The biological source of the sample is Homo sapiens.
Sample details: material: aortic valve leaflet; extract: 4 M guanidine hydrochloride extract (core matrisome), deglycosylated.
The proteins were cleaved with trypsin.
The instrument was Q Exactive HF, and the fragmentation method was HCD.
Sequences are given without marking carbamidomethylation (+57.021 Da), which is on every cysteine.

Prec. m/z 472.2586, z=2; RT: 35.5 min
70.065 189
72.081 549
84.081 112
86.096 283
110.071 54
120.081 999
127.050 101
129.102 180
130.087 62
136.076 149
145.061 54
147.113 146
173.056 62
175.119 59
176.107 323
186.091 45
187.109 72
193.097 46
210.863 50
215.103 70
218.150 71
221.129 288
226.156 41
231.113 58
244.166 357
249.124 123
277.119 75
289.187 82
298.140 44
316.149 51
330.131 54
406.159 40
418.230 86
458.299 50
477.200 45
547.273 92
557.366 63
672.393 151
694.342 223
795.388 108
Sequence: GDVDVTLPK
Assignment confidence: 95%
Lower-ranked matches: GDVDISLPK 5%
Calculated monoisotopic mass: 942.5022 Da | Error: +0.5 ppm | Intensity explained: 43% | Backbone bonds with an ion: 6 of 8 | Taxon: Homo sapiens
Matched peaks (best match): imm P at 70.065, imm V at 72.081, imm K-NH3 at 84.081, imm L/I at 86.096, y1-H2O at 129.102, y1-NH3 at 130.087, a2 at 145.061, y1 at 147.113, b2 at 173.056, y2-H2O at 226.156, y2 at 244.166, DVT-H2O internal at 298.140, DVT internal at 316.149, DVD internal at 330.131, y4 at 458.299, y5 at 557.366, y6 at 672.393
Likely also present: FTFEEAAK [z=2] - y2 at 218.150, b2 at 249.124, y3 at 289.187, y4 at 418.230, y5 at 547.273, y6 at 694.342, y7 at 795.388